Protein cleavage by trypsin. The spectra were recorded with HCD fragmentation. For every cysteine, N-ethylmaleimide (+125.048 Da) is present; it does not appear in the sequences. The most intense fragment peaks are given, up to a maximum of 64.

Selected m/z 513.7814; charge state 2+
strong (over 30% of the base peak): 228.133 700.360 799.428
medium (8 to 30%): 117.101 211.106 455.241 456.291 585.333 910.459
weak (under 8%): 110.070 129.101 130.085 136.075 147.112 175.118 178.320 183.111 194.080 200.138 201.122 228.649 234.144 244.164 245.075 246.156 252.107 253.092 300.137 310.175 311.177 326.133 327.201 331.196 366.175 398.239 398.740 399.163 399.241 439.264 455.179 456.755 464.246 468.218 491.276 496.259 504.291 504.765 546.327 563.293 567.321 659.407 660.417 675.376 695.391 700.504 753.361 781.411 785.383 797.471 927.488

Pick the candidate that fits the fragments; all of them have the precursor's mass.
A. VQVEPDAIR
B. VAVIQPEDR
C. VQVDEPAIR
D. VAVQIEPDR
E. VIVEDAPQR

The answer is C.

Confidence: very high, 99%
Explained peaks: y1 = 175.118, a2 = 200.138, b2-NH3 = 211.106, b2 = 228.133, y4^2+ = 228.649, internal-DE = 245.075, b3-NH3 = 310.175, b3 = 327.201, y4-NH3 = 439.264, y8-H2O^2+ = 455.241, y4 = 456.291, y8^2+ = 464.246, y5-H2O = 567.321, y5 = 585.333, y6 = 700.360, y7-H2O = 781.411, y7 = 799.428, y8-NH3 = 910.459, y8 = 927.488